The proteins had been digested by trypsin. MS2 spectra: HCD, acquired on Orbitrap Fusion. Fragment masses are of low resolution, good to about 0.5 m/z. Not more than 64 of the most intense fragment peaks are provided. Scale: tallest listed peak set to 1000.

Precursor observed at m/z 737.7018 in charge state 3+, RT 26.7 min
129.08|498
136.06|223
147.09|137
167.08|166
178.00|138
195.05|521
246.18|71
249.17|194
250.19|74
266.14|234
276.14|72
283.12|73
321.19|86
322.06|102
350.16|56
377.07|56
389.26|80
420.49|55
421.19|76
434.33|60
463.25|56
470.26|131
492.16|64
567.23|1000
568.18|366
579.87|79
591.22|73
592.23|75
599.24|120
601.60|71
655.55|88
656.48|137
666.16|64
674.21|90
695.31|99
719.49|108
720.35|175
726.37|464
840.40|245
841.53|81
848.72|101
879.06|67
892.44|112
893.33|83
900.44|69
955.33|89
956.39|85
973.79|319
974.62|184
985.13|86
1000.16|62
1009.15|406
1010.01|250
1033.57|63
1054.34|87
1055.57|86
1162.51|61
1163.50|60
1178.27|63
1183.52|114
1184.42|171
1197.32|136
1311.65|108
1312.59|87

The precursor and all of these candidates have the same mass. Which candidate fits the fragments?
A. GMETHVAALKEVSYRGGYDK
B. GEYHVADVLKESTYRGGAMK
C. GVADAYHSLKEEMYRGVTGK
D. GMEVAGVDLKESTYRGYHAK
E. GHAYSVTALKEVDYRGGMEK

Answer: E

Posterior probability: 99%
Fragment annotation: y(1)-H2O at 129.08, Imm-Y at 136.06, y(1) at 147.09, a(2) at 167.08, b(2) at 195.05, b(3) at 266.14, y(2) at 276.14, y(3)-H2O or y(10)-H2O 3+ at 389.26, y(7) 2+ at 421.19, y(10) 2+ at 592.23, y(11) 2+ at 656.48, y(7) at 840.40, y(7) M+1 at 841.53, y(15) 2+ at 848.72, y(16) 2+ at 892.44, b(9) at 900.44, y(8) at 955.33, y(17) 2+ at 973.79, y(18)-H2O 2+ at 1000.16, y(18) 2+ at 1009.15, y(9) at 1054.34, y(10) at 1183.52, y(11) at 1311.65, y(11) M+1 at 1312.59